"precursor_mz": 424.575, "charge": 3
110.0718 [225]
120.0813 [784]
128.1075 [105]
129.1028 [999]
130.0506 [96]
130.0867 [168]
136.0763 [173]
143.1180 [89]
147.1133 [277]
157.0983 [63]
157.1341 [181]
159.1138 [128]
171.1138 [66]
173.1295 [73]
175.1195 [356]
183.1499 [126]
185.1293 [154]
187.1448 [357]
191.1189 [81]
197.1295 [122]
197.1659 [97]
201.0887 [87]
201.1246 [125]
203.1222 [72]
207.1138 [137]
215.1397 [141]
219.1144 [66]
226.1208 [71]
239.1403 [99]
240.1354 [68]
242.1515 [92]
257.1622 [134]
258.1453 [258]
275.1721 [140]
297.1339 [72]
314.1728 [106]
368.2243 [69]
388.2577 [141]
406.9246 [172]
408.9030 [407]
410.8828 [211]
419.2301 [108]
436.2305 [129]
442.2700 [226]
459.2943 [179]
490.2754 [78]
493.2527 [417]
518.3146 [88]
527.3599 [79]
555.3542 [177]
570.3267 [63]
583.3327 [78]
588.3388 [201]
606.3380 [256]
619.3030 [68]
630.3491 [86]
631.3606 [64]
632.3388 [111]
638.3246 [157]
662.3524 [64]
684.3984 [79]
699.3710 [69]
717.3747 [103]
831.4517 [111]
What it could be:
1. KLAELEEALQK - highly likely, 90%
Explained intensity: 33%
Protein match: Keratin, type II cytoskeletal 5 (KRT5, P13647)
Taxon: Homo sapiens
Measured neutral mass: 1270.703 Da
Peptide ends: one end was not made by the enzyme
Stretches of unproven order: K1-E4
What each peak is:
110.0718 [225] (unassigned)
120.0813 [784] (unassigned)
128.1075 [105] (unassigned)
129.1028 [999] (y1-H2O)
130.0506 [96] (unassigned)
130.0867 [168] (y1-NH3)
136.0763 [173] (unassigned)
143.1180 [89] (unassigned)
147.1133 [277] (y1)
157.0983 [63] (unassigned)
157.1341 [181] (unassigned)
159.1138 [128] (unassigned)
171.1138 [66] (unassigned)
173.1295 [73] (unassigned)
175.1195 [356] (unassigned)
183.1499 [126] (unassigned)
185.1293 [154] (unassigned)
187.1448 [357] (unassigned)
191.1189 [81] (unassigned)
197.1295 [122] (unassigned)
197.1659 [97] (unassigned)
201.0887 [87] (unassigned)
201.1246 [125] (unassigned)
203.1222 [72] (unassigned)
207.1138 [137] (unassigned)
215.1397 [141] (unassigned)
219.1144 [66] (unassigned)
226.1208 [71] (unassigned)
239.1403 [99] (unassigned)
240.1354 [68] (unassigned)
242.1515 [92] (unassigned)
257.1622 [134] (y2-H2O)
258.1453 [258] (y2-NH3)
275.1721 [140] (y2)
297.1339 [72] (unassigned)
314.1728 [106] (int. LAE)
368.2243 [69] (unassigned)
388.2577 [141] (y3)
406.9246 [172] (unassigned)
408.9030 [407] (unassigned)
410.8828 [211] (unassigned)
419.2301 [108] (unassigned)
436.2305 [129] (unassigned)
442.2700 [226] (b4)
459.2943 [179] (y4)
490.2754 [78] (b9-H2O++)
493.2527 [417] (unassigned)
518.3146 [88] (unassigned)
527.3599 [79] (a5)
555.3542 [177] (b5)
570.3267 [63] (y5-H2O)
583.3327 [78] (unassigned)
588.3388 [201] (y5)
606.3380 [256] (unassigned)
619.3030 [68] (unassigned)
630.3491 [86] (unassigned)
631.3606 [64] (unassigned)
632.3388 [111] (unassigned)
638.3246 [157] (unassigned)
662.3524 [64] (unassigned)
684.3984 [79] (b6)
699.3710 [69] (y6-H2O)
717.3747 [103] (y6)
831.4517 [111] (unassigned)

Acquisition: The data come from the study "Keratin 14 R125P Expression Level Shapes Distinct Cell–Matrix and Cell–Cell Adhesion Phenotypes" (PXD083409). The sample analysed here came from Homo sapiens. Cells grown 72 h, crosslinked with DTBP, lysed in RIPA, cell bodies washed off, adhesion complexes scraped, acetone-precipitated, in-gel trypsin digested; nanoLC-MS/MS (UltiMate 3000, Q Exactive HF, 60 min gradient), Mascot/Scaffold spectral counting. Sample details: material: integrin adhesion complexes from keratinocytes; time: 72 h culture; extract: DTBP-crosslinked integrin adhesion complex isolation, in-gel trypsin digestion. The peptides result from digestion with trypsin. The peptides were measured on Q Exactive HF.